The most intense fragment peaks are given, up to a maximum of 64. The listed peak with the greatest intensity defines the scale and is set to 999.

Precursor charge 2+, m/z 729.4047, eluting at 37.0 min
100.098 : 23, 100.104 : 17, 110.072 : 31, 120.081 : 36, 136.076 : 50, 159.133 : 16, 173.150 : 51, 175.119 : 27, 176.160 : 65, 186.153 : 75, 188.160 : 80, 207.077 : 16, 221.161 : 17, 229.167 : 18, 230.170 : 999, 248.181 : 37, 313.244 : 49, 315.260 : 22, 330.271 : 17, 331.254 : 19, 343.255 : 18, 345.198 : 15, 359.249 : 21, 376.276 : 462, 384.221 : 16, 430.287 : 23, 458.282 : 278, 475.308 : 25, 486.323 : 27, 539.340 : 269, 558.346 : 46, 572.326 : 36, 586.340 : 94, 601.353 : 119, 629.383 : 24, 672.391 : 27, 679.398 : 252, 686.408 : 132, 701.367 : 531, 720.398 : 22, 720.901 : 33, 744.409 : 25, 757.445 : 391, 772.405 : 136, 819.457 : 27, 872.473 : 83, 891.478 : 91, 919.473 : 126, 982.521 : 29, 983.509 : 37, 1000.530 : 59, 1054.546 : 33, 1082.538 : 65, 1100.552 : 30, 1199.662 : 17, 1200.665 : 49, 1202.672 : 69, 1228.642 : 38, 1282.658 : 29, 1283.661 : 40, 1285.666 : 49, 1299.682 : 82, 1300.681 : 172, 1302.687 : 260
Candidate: [+229.1629]-K[+100.0160]QDAFYK[+229.1629] - highly likely
Modified residues: a TMT 6/10/11-plex tag on the N-terminus, succinylation on K1 and a TMT 6/10/11-plex tag on K7
Molecular formula: C62[13C]8H106N12[15N]2O19
Calculated mass: 1456.7968 Da
Precursor mass error: -1.3 ppm
Intensity explained: 67%
Bond coverage: 6 of 6
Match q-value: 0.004
Precursor neutral mass: 1456.795 Da
Order not shown by the fragments: none
Explained peaks: F immonium (120.081); Y immonium (136.076); intact tag (230.170); y(1)-NH3 (359.249); y(1) (376.276); a(1) (430.287); b(1) (458.282); y(2) (539.340); a(2) (558.346); b(2) (586.340); y(3) (686.408); b(3) (701.367); precursor-H2O(2+) (720.398); precursor-H2O(2+) isotope (720.901); a(4) (744.409); y(4) (757.445); b(4) (772.405); y(5) (872.473); a(5) (891.478); b(5) (919.473); y(6)-H2O (982.521); y(6)-NH3 (983.509); y(6) (1000.530); a(6) (1054.546); b(6) (1082.538)

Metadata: The sample analysed here came from Mus musculus. The sample: strain: C57BL/6 background; material: tibialis anterior muscle; health: mixed: healthy and Duchenne muscular dystrophy models; multiplexed genotypes: wild type, mdx, mdx52 (3 mice each); fraction: IEF fraction 41. Protein digestion was performed with trypsin. Instrument: Q Exactive (fragmentation by HCD).